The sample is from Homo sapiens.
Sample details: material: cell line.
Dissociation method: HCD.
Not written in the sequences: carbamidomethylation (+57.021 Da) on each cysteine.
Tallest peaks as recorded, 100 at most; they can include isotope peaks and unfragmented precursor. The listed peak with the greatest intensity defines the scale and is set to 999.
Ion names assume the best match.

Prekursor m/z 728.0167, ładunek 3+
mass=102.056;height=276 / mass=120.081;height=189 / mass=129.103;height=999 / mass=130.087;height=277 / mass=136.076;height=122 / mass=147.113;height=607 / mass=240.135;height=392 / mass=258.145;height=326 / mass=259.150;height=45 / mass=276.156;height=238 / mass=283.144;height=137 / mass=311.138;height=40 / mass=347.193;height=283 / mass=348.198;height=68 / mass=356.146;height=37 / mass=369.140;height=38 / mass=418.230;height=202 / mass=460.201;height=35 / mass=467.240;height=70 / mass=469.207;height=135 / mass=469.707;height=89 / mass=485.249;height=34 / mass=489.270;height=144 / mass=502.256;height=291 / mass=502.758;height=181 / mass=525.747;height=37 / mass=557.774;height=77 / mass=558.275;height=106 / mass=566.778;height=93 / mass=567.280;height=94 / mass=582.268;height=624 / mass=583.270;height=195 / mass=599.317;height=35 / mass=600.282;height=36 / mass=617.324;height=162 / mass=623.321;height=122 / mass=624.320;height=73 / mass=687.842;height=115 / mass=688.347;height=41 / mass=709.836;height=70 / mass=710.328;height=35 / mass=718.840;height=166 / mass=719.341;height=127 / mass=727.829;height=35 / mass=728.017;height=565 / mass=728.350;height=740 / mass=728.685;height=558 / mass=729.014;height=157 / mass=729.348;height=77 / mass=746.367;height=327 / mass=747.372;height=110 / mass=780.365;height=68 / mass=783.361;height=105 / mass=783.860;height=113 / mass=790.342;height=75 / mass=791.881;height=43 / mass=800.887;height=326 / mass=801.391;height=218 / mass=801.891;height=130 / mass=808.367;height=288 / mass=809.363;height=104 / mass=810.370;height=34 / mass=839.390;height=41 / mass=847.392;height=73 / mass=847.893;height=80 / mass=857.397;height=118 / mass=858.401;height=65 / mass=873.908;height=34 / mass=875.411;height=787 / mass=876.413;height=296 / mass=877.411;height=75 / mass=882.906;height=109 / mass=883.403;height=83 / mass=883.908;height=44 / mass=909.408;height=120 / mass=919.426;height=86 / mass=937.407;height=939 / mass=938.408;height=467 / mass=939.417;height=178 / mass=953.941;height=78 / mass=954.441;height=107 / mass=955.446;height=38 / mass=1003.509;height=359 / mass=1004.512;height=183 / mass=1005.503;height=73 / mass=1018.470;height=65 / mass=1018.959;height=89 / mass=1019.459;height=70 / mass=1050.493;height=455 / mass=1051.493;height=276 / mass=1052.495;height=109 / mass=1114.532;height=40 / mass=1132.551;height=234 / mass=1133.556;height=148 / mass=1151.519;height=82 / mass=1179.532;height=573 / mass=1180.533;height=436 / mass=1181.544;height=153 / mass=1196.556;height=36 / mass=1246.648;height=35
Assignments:
ion	m/z
y1 +K	147.113
y2 +E	276.156
y3 +A	347.193
y4 +A	418.230
y5 +A	489.270
y6 +Q	617.324
y7 +E	746.367
y8 +E	875.411
y9 +K	1003.509
y9 2+	502.256
y10 +E	1132.551
y10 2+	566.778
y11 2+ +I	623.321
y12 2+ +E	687.842
y14 2+ +PE	800.887
b2 +FY	311.138
b3 +R	467.240
b4 +D	582.268
b6 +PE	808.367
b7 +E	937.407
b7 2+	469.207
b8 +I	1050.493
b8 2+	525.747
b9 +E	1179.532
b11 2+ +KE	718.840
b12 2+ +E	783.361
b13 2+ +Q	847.392
b14 2+ +A	882.906
b16 2+ +AA	953.941
b17 2+ +E	1018.470
y1-H2O	129.103
y1-NH3	130.087
y2-H2O	258.145
y6-H2O	599.317
y8-H2O	857.397
y10-H2O	1114.532
y10-H2O 2+	557.774
y14-H2O 2+	791.881
b7-H2O 2+	460.201
b11-H2O 2+	709.836
b11-NH3 2+	710.328
b14-H2O 2+	873.908
a2	283.144
a6	780.365
a7	909.408
precursor 3+	728.017
int PEE	356.146
imm. E	102.056
imm. F	120.081
imm. Y	136.076
y2-H2O isotope	259.150
y3 isotope	348.198
b7 2+ isotope	469.707
y9 2+ isotope	502.758
y10-H2O 2+ isotope	558.275
y10 2+ isotope	567.280
b4 isotope	583.270
y12 2+ isotope	688.347
b11 2+ isotope	719.341
precursor 3+ isotope	728.350
precursor 3+ 2nd isotope	728.685
precursor 3+ 3rd isotope	729.014
y7 isotope	747.372
b12 2+ isotope	783.860
y14 2+ isotope	801.391
y14 2+ 2nd isotope	801.891
b6 isotope	809.363
b6 2nd isotope	810.370
b13 2+ isotope	847.893
y8-H2O isotope	858.401
y8 isotope	876.413
y8 2nd isotope	877.411
b14 2+ isotope	883.403
b14 2+ 2nd isotope	883.908
b7 isotope	938.408
b7 2nd isotope	939.417
b16 2+ isotope	954.441
y9 isotope	1004.512
b8 isotope	1051.493
b8 2nd isotope	1052.495
y10 isotope	1133.556
b9 isotope	1180.533
b9 2nd isotope	1181.544
Candidate: FYRDPEEIEKEEQAAAEK
Est. probability: 99%
Formula: C95H144N24O35 | Theoretical neutral mass: 2181.0226 Da | Mass error: +2.6 ppm | Explained intensity: 93% | Order taken from the database: F1-Y2, P5-E6